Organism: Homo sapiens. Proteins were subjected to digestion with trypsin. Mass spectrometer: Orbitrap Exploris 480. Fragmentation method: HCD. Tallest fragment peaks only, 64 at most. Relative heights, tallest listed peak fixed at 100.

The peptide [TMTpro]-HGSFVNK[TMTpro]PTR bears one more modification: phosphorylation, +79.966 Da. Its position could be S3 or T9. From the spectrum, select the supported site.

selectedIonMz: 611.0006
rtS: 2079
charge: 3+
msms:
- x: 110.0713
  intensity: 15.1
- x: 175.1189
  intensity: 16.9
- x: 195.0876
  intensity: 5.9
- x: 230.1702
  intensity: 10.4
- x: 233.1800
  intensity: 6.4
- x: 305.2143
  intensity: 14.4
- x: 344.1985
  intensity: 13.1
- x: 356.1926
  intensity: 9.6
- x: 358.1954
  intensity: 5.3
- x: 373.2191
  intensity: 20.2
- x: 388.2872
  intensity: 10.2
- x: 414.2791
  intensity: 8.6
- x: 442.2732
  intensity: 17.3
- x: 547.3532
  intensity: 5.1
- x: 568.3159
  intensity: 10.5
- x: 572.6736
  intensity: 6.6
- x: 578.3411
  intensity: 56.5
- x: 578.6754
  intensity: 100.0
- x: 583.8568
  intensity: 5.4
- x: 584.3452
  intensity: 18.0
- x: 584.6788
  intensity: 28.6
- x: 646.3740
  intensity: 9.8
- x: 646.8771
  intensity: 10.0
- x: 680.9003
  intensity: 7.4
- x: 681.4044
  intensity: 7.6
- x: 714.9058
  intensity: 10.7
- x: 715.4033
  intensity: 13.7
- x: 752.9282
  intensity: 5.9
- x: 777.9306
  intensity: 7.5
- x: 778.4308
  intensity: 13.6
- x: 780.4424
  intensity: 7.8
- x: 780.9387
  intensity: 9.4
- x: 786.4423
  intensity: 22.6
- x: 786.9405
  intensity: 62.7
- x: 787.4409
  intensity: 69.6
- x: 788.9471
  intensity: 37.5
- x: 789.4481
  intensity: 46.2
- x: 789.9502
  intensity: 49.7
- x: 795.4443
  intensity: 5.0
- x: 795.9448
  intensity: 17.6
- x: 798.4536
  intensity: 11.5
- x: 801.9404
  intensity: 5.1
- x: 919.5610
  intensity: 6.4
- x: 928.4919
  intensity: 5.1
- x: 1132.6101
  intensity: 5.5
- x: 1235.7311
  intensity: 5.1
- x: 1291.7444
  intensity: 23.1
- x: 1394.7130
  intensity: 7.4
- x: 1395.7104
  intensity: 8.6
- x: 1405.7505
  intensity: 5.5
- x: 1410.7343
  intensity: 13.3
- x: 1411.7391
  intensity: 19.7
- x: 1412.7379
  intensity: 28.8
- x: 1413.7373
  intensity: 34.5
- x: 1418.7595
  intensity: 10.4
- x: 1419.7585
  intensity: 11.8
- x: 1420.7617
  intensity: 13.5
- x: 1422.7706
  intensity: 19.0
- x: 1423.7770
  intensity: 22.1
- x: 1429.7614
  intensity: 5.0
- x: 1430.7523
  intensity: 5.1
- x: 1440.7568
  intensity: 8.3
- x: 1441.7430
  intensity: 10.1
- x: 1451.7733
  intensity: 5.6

The modification is on S3: [TMTpro]-HGS[Phospho]FVNK[TMTpro]PTR. y3 at 373.2191 and y5 at 919.5610 can be matched with the modification on S3, but not with it on T9.

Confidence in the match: 0.99
Peak assignments: y1 at 175.1189, y3 at 373.2191, y5 at 919.5610, b1 at 442.2732, y3-NH3 at 356.1926, y9-H3PO4 at 1291.7444, y9-H3PO4++ at 646.3740, b3-H3PO4 at 568.3159, b4-H3PO4++ at 358.1954, b6-H3PO4 at 928.4919, b7-H2O at 1440.7568, b7-NH3 at 1441.7430, b7-H3PO4++ at 680.9003, a1 at 414.2791, precursor-H3PO4+++ at 578.3411, imm(H) at 110.0713, cleaved tag at 305.2143, precursor-H3PO4+++ 13C at 578.6754, y9-H3PO4++ 13C at 646.8771, b7-H3PO4++ 13C at 681.4044